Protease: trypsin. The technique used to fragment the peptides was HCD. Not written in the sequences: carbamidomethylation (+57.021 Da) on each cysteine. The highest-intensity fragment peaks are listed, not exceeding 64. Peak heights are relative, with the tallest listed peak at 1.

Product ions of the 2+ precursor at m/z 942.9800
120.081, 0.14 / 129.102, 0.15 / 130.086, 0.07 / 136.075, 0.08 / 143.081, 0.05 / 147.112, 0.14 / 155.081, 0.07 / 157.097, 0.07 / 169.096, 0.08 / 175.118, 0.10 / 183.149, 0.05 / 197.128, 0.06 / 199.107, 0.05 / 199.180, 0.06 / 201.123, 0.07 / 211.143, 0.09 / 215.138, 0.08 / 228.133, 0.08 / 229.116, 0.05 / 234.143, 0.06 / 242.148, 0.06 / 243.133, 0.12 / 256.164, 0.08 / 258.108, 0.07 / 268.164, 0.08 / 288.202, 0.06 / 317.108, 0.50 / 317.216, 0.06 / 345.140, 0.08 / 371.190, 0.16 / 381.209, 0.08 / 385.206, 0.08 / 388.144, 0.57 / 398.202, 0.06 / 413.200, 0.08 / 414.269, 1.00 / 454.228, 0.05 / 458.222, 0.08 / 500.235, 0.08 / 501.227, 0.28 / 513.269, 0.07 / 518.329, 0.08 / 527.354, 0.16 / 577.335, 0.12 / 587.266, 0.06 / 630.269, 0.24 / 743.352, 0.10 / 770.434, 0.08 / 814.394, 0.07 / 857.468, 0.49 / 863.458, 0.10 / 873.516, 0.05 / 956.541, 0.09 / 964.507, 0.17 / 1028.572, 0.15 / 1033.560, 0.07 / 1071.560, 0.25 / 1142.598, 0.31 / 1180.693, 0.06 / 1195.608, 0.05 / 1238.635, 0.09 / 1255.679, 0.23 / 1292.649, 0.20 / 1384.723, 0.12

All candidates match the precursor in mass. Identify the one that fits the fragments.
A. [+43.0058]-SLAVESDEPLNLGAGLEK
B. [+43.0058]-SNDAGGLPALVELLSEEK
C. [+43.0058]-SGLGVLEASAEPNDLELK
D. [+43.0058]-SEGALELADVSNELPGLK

The answer is D, [+43.0058]-SEGALELADVSNELPGLK.

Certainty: 0.99
Peak identities:
ion	m/z
y1-H2O+	129.10
y1-NH3+	130.09
y1+	147.11
int. PG	155.08
int. LP-CO	183.15
int. LP	211.14
int. LE-CO	215.14
int. GAL	242.15
int. LE	243.13
int. EGA	258.11
int. LPG	268.16
b3+	317.11
y3+	317.22
int. EGAL	371.19
b4+	388.14
y4+	414.27
int. NELP	454.23
b5+	501.23
y5+	527.35
b6+	630.27
b7+	743.35
y7+	770.43
b8+	814.39
y8+	857.47
y9+	956.54
y10+	1071.56
y11+	1142.60
y12+	1255.68
y13+	1384.72